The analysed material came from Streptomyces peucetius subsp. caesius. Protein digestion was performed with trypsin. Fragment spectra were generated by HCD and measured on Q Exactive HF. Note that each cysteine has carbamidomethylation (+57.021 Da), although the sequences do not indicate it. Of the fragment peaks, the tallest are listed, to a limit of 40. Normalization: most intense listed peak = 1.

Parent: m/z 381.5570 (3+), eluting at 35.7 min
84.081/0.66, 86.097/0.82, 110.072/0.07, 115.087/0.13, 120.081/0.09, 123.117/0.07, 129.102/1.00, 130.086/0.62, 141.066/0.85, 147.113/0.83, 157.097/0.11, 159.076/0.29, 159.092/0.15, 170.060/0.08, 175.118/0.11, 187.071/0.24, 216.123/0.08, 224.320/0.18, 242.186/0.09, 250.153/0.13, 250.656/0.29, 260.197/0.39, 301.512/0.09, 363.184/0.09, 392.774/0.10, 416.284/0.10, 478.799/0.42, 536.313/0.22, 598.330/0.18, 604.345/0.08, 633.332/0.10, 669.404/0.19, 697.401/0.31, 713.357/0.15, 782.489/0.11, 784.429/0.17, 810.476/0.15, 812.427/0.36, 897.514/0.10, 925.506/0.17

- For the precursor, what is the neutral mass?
  1141.649 Da, the result of (m/z minus 1.00728) times 3.

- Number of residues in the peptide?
  Residues: 11.

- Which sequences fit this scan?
  ADGDRVLGVLK
Confidence: confident

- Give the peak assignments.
  84.081,Imm-K-NH3
86.097,Imm-L/I
129.102,y1-H2O
130.086,y1-NH3
147.113,y1
159.076,a2
187.071,b2
242.186,y2-H2O
260.197,y2
392.774,y7++
416.284,y4
478.799,y9++
536.313,y10++

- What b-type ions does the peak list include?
  b2.

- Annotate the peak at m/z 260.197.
  m/z 260.197 is assigned as y2, that is, the last 2 residues (LK), charge 1+.